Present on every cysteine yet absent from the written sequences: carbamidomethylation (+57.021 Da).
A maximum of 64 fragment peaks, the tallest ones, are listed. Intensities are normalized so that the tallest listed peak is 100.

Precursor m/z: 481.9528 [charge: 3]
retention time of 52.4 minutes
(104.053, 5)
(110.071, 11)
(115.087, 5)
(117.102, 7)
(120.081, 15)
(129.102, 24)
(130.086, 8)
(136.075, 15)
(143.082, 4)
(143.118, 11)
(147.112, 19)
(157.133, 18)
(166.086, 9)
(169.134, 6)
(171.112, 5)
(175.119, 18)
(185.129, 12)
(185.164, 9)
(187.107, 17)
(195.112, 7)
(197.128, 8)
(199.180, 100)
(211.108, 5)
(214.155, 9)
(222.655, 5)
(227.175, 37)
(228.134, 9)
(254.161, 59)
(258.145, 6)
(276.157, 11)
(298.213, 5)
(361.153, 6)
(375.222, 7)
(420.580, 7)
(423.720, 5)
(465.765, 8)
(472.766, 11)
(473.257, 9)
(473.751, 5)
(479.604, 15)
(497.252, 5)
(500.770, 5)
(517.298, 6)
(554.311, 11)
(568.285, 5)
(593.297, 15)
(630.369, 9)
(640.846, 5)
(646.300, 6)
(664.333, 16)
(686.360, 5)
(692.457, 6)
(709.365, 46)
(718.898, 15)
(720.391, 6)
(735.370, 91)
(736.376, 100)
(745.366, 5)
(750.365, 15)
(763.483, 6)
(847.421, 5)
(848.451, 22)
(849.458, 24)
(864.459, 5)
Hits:
  IAPVYHAPVVHLK (90%)
Theoretical neutral mass: 1442.8398 Da
Mass error: -2.2 ppm
Share of listed intensity explained: 17%
Bond coverage: 5 of 12
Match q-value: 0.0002
Annotation: 110.071 [imm H]; 129.102 [y1-H2O+]; 130.086 [y1-NH3+]; 136.075 [imm Y]; 147.112 [y1+]; 157.133 [a2+]; 185.129 [b2+]; 420.580 [y11+++]; 465.765 [b9-H2O++]; 630.369 [y11++]; 692.457 [y6+]; 763.483 [y7+]; 849.458 [b8+]
Probably mixed in: ILAASMVEK (2+), giving 227.175 [b2+]; 276.157 [y2+]; 298.213 [b3+]; 375.222 [y3+]; 593.297 [y5+]; 664.333 [y6+]; 735.370 [y7+]; 848.451 [y8+]

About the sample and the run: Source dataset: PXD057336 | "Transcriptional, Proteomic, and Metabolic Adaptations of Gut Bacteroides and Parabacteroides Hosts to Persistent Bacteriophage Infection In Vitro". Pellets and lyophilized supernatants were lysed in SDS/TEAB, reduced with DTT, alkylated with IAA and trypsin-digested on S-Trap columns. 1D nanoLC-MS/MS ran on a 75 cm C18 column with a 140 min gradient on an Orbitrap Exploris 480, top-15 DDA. Protease for the digest: trypsin. The instrument in this experiment was Orbitrap Exploris 480; ions were fragmented by HCD.